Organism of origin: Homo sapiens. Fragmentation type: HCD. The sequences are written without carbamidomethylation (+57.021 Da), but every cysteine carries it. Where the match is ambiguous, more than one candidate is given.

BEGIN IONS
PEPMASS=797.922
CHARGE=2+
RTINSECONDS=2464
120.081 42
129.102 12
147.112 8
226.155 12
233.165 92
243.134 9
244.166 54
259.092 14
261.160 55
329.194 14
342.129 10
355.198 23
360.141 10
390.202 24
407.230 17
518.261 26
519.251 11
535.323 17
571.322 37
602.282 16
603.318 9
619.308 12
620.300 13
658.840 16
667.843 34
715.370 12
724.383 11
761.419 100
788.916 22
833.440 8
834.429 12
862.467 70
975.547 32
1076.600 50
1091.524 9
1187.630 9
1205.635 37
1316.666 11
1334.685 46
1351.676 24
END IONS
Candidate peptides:
  FLEETLTPEKYPK | very high
Mods: none; Monoisotopic mass: 1593.8290 Da; Share of listed intensity explained: 92%; Bonds covered: 11 of 12; From protein: Chloride intracellular channel protein 5 (CLIC5, Q9NZA1); Stretches of unproven order: P8-E9
Peaks accounted for: imm F = 120.081, y1-H2O = 129.102, y1 = 147.112, y2-H2O = 226.155, a2 = 233.165, internal LE = 243.134, y2 = 244.166, internal EE = 259.092, b2 = 261.160, internal EET-H2O = 342.129, internal PEK = 355.198, internal EET = 360.141, b3 = 390.202, y3 = 407.230, internal PEKY = 518.261, b4 = 519.251, y4 = 535.323, b5-H2O = 602.282, y10²⁺ = 603.318, b5 = 620.300, y11-H2O²⁺ = 658.840, y11²⁺ = 667.843, b6-H2O = 715.370, y12²⁺ = 724.383, y6 = 761.419, prec-H2O²⁺ = 788.916, b7 = 834.429, y7 = 862.467, y8 = 975.547, y9 = 1076.600, y10-H2O = 1187.630, y10 = 1205.635, y11-H2O = 1316.666, y11 = 1334.685, b11 = 1351.676